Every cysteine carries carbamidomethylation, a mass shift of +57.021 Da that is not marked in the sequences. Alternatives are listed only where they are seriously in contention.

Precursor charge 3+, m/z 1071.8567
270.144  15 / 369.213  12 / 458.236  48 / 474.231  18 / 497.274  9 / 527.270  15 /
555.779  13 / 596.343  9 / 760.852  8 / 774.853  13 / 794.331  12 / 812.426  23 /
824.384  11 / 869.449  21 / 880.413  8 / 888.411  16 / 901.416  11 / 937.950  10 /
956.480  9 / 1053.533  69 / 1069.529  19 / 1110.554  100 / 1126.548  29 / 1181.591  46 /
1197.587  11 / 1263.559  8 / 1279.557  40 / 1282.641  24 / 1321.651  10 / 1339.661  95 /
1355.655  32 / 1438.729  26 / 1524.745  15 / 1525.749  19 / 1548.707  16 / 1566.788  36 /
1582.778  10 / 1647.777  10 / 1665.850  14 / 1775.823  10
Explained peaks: y4 (458.24), y8 (812.43), y9 +G (869.45), y10 +S (956.48), y11 +P (1053.53), y11^2+ (527.27), y12 +G (1110.55), y12^2+ (555.78), y13 +A (1181.59), y14 +T (1282.64), y15 +G (1339.66), y16 +V (1438.73), y18 +GA (1566.79), y19 +V (1665.85), b9 (794.33), b14 (1279.56), b17 +P[Oxidation]GV (1548.71), b17^2+ (774.85), b18^2+ +V (824.38), b20 +GA (1775.82), b20^2+ (888.41), b21^2+ +V (937.95), y15-H2O (1321.65), internal P[Oxidation]GV (270.14), internal P[Oxidation]GVV (369.21), internal P[Oxidation]GVVGA (497.27)
Ranking:
1. GPSGP[Oxidation]P[Oxidation]GPDGNKGEP[Oxidation]GVVGAVGTAGPSGPSGLPGER (long shot, 10%)
2. GPSGPP[Oxidation]GP[Oxidation]DGNKGEP[Oxidation]GVVGAVGTAGPSGPSGLPGER (long shot, 10%)
3. GP[Oxidation]SGPP[Oxidation]GPDGNKGEP[Oxidation]GVVGAVGTAGPSGPSGLPGER (long shot, 10%)
4. something else (likely, 70%)
The site of the modification is ambiguous.
Measured neutral mass: 3212.548 Da

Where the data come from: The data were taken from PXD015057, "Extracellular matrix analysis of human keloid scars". Organism: Homo sapiens. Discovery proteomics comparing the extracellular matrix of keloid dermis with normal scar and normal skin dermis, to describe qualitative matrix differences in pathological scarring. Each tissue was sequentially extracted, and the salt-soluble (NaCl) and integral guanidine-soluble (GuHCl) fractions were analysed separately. Conditions of this sample: material: dermis (de-epithelialized skin); extract: 4 M guanidine hydrochloride (integral ECM fraction). The peptides result from digestion with trypsin. These spectra were measured on Q Exactive.